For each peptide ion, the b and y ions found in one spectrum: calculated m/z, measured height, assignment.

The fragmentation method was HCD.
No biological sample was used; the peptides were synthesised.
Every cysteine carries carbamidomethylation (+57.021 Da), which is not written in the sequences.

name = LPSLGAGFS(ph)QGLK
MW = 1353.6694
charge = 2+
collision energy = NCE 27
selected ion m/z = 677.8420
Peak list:
147.113	0.19 (y1)
211.144	0.23 (b2)
260.197	0.06 (y2)
298.176	0.35 (b3)
317.218	0.10 (y3)
411.260	0.19 (b4)
445.277	0.12 (y4)
468.282	0.10 (b5)
529.258	0.04 (y10^2+)
539.319	0.13 (b6)
596.340	0.04 (b7)
612.275	0.09 (y5)
621.300	1.00 (y12^2+)
816.365	0.22 (y7)
887.402	0.14 (y8)
944.424	0.54 (y9)
1057.508	0.15 (y10)
1144.540	0.34 (y11)

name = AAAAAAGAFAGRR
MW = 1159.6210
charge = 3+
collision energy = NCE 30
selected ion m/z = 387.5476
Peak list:
143.081	0.55 (b2)
175.119	0.35 (y1)
214.119	0.29 (b3)
285.156	0.06 (b4)
303.677	0.03 (y5^2+)
339.196	0.02 (y6^2+)
356.193	0.02 (b5)
367.706	0.16 (y7^2+)
403.225	0.36 (y8^2+)
438.744	0.66 (y9^2+)
459.279	0.04 (y4)
474.262	0.75 (y10^2+)
509.781	1.00 (y11^2+)
545.299	0.22 (y12^2+)
606.347	0.05 (y5)
677.384	0.02 (y6)
734.406	0.08 (y7)
805.443	0.03 (y8)
876.480	0.01 (y9)

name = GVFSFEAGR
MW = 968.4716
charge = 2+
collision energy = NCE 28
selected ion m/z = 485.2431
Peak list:
157.097	0.25 (b2)
175.119	0.02 (y1)
232.140	0.05 (y2)
290.148	0.07 (y5^2+)
303.178	0.17 (y3)
304.166	0.10 (b3)
333.664	0.01 (y6^2+)
391.198	0.05 (b4)
407.198	0.29 (y7^2+)
432.220	0.32 (y4)
579.289	0.68 (y5)
666.321	1.00 (y6)
795.367	0.06 (b8)
813.389	0.82 (y7)

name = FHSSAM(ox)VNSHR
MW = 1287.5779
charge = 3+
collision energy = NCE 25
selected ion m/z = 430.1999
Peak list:
156.593	0.03 (y2^2+)
175.119	0.24 (y1)
200.109	0.09 (y3^2+)
257.130	0.10 (y4^2+)
265.622	0.02 (b5^2+)
285.135	0.96 (b2)
306.664	0.10 (y5^2+)
312.178	0.16 (y2)
339.139	0.35 (b6^2+)
372.167	0.09 (b3)
380.182	0.11 (y6^2+)
399.210	0.69 (y3)
415.701	0.20 (y7^2+)
459.217	0.16 (y8^2+)
502.733	0.73 (y9^2+)
513.253	1.00 (y4)
530.236	0.55 (b5)
571.262	0.12 (y10^2+)
612.321	0.52 (y5)
677.271	0.48 (b6)
759.357	0.07 (y6)
776.340	0.09 (b7)
830.394	0.03 (y7)

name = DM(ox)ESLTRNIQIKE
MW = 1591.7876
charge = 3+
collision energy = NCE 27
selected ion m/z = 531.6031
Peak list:
148.060	0.19 (y1)
263.070	0.27 (b2)
276.155	0.11 (y2)
389.239	0.04 (y3)
392.112	0.06 (b3)
425.192	0.02 (b7^2+)
450.767	0.03 (y7^2+)
479.144	0.03 (b4)
482.214	0.03 (b8^2+)
501.291	0.12 (y8^2+)
517.298	0.07 (y4)
538.756	0.03 (b9^2+)
557.833	0.17 (y9^2+)
601.349	0.59 (y10^2+)
602.785	0.04 (b10^2+)
659.327	0.02 (b11^2+)
665.870	1.00 (y11^2+)
963.420	0.02 (b8)

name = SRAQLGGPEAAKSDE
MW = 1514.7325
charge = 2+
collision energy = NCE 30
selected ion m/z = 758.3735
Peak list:
443.236	0.08 (b4)
448.733	0.13 (b9^2+)
478.214	0.36 (y4)
484.251	0.16 (b10^2+)
549.251	0.24 (y5)
556.320	0.15 (b5)
583.817	0.11 (b12^2+)
613.342	0.14 (b6)
620.289	0.11 (y6)
627.333	0.51 (b13^2+)
670.363	0.14 (b7)
684.847	1.00 (b14^2+)
896.458	0.33 (b9)
960.427	0.10 (y10)
967.496	0.44 (b10)
1038.533	0.91 (b11)
1166.628	0.12 (b12)